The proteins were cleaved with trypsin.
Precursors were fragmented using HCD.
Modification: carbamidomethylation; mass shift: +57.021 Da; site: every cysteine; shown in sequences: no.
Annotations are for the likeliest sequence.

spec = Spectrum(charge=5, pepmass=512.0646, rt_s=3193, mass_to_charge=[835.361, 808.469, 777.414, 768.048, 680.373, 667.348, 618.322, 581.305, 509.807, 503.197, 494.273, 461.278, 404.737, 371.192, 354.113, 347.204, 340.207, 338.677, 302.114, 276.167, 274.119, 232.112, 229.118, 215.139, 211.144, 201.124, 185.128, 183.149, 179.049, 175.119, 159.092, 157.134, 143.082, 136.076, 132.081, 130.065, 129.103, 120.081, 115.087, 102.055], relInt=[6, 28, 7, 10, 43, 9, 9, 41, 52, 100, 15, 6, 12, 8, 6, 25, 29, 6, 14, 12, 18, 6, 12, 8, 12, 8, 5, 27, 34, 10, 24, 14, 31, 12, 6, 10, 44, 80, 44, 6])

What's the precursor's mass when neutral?
M = (m/z − 1.00728) × 5 = 2555.287 Da.

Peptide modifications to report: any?
No, none.

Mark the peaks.
120.081 = imm F; 509.807 = y9²⁺; 115.087 = a2; 680.373 = y6; 581.305 = y5; 143.082 = b2; 340.207 = y9³⁺; 808.469 = y7; 183.149 = internal PI-CO; 347.204 = y3; 159.092 = imm W; 274.119 = internal DW-CO; 494.273 = y4; 302.114 = internal DW; 157.134 = internal AI-CO; 211.144 = internal PI; 404.737 = y7²⁺; 276.167 = y2; 229.118 = internal ID; 175.119 = y1; 618.322 = y17³⁺; 667.348 = y18³⁺; 201.124 = internal ID-CO; 371.192 = b4; 102.055 = imm E; 461.278 = y8²⁺; 185.128 = internal AI

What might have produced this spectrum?
AAIDWFDGKEFSGNPIKVSFATR
Est. probability: 0.99
Lower-ranked matches: -